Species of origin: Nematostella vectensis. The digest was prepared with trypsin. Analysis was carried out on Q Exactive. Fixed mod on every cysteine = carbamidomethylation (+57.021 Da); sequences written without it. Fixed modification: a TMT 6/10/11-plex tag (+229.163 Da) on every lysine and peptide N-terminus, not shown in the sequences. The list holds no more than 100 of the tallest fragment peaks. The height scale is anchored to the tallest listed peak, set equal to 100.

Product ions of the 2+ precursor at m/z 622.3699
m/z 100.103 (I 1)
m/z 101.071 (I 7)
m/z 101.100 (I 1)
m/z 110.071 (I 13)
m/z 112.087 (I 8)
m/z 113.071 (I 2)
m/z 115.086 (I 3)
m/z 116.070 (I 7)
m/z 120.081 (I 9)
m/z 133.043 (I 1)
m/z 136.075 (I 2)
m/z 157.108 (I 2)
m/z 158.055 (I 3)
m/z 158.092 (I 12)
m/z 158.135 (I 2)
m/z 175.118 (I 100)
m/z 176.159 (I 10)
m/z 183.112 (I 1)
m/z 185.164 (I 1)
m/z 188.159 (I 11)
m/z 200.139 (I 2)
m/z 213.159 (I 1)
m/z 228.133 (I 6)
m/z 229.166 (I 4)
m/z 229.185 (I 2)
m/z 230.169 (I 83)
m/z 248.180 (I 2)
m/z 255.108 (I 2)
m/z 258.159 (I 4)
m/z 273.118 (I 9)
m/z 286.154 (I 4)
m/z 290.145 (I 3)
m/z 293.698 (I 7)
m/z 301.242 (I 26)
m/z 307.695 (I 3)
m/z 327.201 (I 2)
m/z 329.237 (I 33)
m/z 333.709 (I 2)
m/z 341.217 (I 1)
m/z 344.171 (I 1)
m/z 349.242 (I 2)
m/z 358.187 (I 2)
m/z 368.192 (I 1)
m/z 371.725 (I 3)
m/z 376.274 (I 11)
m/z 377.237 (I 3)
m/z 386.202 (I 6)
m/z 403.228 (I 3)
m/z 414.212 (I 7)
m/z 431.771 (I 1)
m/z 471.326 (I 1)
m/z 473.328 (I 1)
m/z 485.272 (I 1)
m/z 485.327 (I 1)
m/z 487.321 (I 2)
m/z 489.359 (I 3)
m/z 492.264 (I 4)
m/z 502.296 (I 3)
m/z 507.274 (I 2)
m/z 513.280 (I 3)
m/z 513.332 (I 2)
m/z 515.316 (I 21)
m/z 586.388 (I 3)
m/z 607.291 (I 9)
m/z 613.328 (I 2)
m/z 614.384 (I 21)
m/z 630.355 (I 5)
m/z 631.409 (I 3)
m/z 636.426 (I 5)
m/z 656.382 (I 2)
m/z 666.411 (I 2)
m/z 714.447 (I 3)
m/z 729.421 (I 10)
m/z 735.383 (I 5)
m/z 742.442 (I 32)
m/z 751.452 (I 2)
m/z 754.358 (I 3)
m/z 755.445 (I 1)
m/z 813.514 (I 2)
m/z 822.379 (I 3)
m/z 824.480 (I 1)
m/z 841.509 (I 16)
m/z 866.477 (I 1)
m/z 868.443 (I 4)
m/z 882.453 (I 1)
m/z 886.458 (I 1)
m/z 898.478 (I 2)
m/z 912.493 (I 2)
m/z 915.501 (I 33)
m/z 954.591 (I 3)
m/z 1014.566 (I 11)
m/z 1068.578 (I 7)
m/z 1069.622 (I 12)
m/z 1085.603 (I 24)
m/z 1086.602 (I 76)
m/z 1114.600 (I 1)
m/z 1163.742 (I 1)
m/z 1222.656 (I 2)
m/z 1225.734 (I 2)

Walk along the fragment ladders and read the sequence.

Since the precursor at m/z 622.3699 has charge 2+, its neutral mass is 1242.725 Da.

y ions in order from the C-terminus, measured from water plus a proton (19.018):
y1 175.118: +156.100 = R
y2 290.145: +115.027 = D
y3 403.228: +113.083 = L/I
y4 502.296: +99.068 = V
y5 630.355: +128.059 = Q
y6 729.421: +99.066 = V
y7 915.501: +186.080 = W
From the last y ion to the intact peptide (MH+): 328.23 = V with the terminal +229.16

Series: b; read from: N-terminus; start: a proton (1.007):
b1 329.237: +328.230 = V with the terminal +229.16
b2 515.316: +186.079 = W
b3 614.384: +99.068 = V
b4 742.442: +128.058 = Q
b5 841.509: +99.067 = V
b6 954.591: +113.082 = L/I
b7 1069.622: +115.031 = D
Gap between the last b ion and the whole peptide (MH+, less water): 156.10 = R

The spectrum matches VWVQVLDR, whose calculated mass is 1242.729 Da. Caveat: nothing in these steps tells L from I.

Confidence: high
Ions assigned: y1 175.118, cleaved tag 230.169, y7 915.501, b1 329.237, b4 742.442, a1 301.242, b2 515.316, b3 614.384, b5 841.509, b7 1069.622, y1-NH3 158.092, y6 729.421, y2-NH3 273.118, imm. R-NH3 112.087, internal WVQ 414.212, imm. Q 101.071, internal VQ 228.133, y3-NH3 386.202, y5 630.355, internal WV 286.154, internal WV-CO 258.159, y2 290.145, a4 714.447, internal WVQV 513.280, b6 954.591, y4 502.296, a3 586.388, y3 403.228, y1-H2O 157.108, a5 813.514, internal VQ-CO 200.139, internal VQV 327.201, a2 487.321, y7-NH3 898.478, y5-NH3 613.328, internal VL-CO 185.164, internal VL 213.159, internal QVL 341.217, y4-NH3 485.272, b5-NH3 824.480